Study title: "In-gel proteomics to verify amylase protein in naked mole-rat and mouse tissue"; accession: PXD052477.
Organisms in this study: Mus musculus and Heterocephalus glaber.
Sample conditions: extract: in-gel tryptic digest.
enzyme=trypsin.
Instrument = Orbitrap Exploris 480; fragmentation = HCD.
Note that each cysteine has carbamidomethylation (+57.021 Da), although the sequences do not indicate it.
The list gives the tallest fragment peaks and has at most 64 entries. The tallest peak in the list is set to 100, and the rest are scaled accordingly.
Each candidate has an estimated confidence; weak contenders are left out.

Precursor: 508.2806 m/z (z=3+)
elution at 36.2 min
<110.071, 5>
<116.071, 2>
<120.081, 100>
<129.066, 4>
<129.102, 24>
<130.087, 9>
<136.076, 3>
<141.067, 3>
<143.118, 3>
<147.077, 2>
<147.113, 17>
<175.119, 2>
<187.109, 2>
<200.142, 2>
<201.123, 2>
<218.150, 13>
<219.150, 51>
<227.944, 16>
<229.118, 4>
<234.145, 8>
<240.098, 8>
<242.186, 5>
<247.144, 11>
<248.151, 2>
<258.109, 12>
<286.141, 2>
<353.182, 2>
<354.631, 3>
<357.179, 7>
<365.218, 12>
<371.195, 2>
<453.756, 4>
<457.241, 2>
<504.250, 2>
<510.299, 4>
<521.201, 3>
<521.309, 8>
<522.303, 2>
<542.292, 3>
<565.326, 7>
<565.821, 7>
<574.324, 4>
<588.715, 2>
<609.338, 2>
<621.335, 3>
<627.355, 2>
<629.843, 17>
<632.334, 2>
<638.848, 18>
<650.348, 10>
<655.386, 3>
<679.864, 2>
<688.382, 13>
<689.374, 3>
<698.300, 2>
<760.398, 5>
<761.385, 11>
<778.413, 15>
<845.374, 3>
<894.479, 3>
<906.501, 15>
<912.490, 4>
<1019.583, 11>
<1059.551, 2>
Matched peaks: 120.081 is Imm-F, 129.102 is y(1)-H2O, 130.087 is y(1)-NH3, 147.113 is y(1), 201.123 is y(2)-NH3, 218.150 is y(2), 219.150 is a(2), 229.118 is internal-VE, 240.098 is internal-EQ-H2O, 242.186 is internal-LK, 247.144 is b(2), 258.109 is internal-EQ, 286.141 is internal-EGV, 353.182 is internal-EQL-H2O, 357.179 is internal-VEQ, 365.218 is y(3), 371.195 is internal-EQL, 453.756 is y(8) 2+, 504.250 is b(4), 510.299 is y(9) 2+, 521.309 is y(5), 565.326 is y(10)-H2O 2+, 565.821 is y(10)-NH3 2+, 574.324 is y(10) 2+, 629.843 is y(11)-H2O 2+, 632.334 is y(6)-H2O, 638.848 is y(11) 2+, 650.348 is y(6), 679.864 is b(12)-H2O 2+, 688.382 is y(12) 2+, 760.398 is y(7)-H2O, 761.385 is y(7)-NH3, 778.413 is y(7), 906.501 is y(8), 1019.583 is y(9), 1059.551 is b(9)
Best candidate: FVEQLKQEGVFAK
Probability correct: 0.99
Runners-up: none found
Modifications: none
Molecular formula: C71H111N17O20
Precursor error: +0.6 ppm
Intensity explained: 82%